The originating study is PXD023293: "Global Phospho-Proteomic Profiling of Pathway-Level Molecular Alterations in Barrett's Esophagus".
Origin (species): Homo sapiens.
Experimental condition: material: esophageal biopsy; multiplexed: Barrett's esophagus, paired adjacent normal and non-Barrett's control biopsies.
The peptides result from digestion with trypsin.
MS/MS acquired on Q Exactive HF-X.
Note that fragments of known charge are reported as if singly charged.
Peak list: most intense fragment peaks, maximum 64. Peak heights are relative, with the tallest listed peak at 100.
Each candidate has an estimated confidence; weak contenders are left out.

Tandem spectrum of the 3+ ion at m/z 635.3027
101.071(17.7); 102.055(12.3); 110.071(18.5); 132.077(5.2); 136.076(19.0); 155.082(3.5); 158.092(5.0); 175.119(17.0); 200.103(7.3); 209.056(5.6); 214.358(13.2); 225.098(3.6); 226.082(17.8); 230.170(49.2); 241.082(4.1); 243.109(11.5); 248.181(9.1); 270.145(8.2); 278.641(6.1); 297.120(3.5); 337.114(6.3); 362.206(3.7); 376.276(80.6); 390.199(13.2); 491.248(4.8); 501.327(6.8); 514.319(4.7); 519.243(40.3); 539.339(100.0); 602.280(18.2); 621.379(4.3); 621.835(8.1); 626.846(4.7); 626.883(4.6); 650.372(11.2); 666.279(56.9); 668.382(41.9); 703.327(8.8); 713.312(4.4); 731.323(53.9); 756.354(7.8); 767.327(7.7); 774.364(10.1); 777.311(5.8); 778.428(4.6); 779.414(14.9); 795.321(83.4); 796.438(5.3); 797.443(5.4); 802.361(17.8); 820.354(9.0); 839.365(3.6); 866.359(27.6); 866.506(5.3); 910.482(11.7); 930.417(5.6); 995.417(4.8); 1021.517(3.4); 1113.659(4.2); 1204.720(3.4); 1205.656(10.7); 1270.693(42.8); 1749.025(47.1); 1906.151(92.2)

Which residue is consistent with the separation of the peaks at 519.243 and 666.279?
Subtraction gives 147.036, which matches the residue mass of methionine (M) with oxidation (147.035).

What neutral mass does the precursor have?
1902.886 Da, i.e. (m/z − 1.00728) × 3.

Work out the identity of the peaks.
101.071 -> immonium Q; 102.055 -> immonium E; 136.076 -> immonium Y; 200.103 -> internal AQ; 230.170 -> cleaved tag; 243.109 -> internal QN; 362.206 -> a1; 376.276 -> y1; 390.199 -> b1; 491.248 -> a2; 519.243 -> b2; 539.339 -> y2; 602.280 -> b3-CH4SO; 650.372 -> y3-H2O; 666.279 -> b3; 668.382 -> y3; 731.323 -> b4-CH4SO; 767.327 -> a4; 777.311 -> b4-H2O; 778.428 -> y4-H2O; 779.414 -> y4-NH3; 795.321 -> b4; 796.438 -> y4; 797.443 -> y4 13C; 802.361 -> b5-CH4SO; 866.359 -> b5; 910.482 -> y5; 930.417 -> b6-CH4SO; 1021.517 -> y6-NH3

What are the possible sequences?
(+229.16)-C(+57.02)EM(+15.99)EAQNQEYK(+229.16)
How sure: confident, 99%

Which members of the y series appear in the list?
y1, y2, y3, y4 and y5.

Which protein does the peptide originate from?
Keratin, type I cytoskeletal 15 (KRT15, P19012), residues 380 to 390.